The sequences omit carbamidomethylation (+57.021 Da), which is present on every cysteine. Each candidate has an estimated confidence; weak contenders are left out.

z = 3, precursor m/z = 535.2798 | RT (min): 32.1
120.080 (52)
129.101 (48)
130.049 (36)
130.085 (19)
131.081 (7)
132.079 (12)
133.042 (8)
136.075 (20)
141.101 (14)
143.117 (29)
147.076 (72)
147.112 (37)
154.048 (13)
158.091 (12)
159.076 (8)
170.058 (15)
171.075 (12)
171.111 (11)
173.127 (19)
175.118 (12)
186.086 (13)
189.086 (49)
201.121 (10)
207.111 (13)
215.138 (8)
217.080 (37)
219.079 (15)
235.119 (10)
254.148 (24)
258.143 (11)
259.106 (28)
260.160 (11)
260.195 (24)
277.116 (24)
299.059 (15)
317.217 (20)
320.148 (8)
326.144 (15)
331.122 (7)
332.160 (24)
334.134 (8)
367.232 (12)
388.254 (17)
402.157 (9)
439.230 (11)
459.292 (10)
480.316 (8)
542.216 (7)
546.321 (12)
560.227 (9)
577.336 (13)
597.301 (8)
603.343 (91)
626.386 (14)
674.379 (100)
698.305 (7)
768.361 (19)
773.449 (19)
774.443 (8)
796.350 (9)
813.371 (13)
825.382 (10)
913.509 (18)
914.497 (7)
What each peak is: y_1 +K 147.112; y_2 +L 260.195; y_3 +G 317.217; y_4 +A 388.254; y_5 +A 459.292; y_6 +S 546.321; y_7 +G 603.343; y_8 +A 674.379; y_9 +V 773.449; b_2 +SE 217.080; b_3 +N 331.122; b_4 +A 402.157; b_6 +GT 560.227; y_1-H2O 129.101; y_1-NH3 130.085; y_11-H2O 913.509; y_11-NH3 914.497; b_6-H2O 542.216; b_9-H2O 813.371; a_2 189.086; int. GT-CO 131.081; int. LG-CO 143.117; int. NA-CO 158.091; int. GT 159.076; int. LG 171.111; int. TV-CO 173.127; int. NA 186.086; int. TV 201.121; int. TL 215.138; int. GTV 258.143
Putative IDs:
1. SENAGTLGTVAGSAAGLK 0.99
Modifications: none
Calculated monoisotopic mass: 1602.8213 Da
Error: -2.3 ppm
Share of listed intensity explained: 54%
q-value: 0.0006
Taxon: Homo sapiens

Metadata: Taxonomy: Homo sapiens. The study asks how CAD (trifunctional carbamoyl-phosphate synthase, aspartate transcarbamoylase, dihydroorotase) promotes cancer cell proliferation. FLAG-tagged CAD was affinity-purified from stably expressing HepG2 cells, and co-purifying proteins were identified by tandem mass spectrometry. Conditions of this sample: strain: HepG2; material: cell lysate; genotype: stable expression of FLAG-tagged CAD; treatment: pull-down with bait FLAG-CAD; extract: anti-FLAG M2 affinity purification, on-bead tryptic digest. Proteins were cut into peptides with trypsin. Instrument: Q Exactive, HCD.